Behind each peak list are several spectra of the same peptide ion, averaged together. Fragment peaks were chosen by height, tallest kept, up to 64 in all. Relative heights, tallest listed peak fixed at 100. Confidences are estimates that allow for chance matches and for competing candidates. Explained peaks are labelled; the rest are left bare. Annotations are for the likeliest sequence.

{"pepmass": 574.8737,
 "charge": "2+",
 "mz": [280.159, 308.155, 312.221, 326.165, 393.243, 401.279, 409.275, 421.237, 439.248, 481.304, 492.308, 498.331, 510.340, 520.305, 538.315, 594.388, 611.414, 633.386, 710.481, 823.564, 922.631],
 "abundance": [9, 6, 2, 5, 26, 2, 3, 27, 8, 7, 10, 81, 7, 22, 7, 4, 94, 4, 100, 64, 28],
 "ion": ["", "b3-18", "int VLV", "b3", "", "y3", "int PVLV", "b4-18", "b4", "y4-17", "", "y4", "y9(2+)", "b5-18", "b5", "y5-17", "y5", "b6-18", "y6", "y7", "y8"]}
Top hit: EPVLVIPILR, 99%
Modified residues: none; Chemical formula: C55H97N13O13; Explained intensity: 91%

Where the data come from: Species: Zea mays. Method used for fragmentation: CID.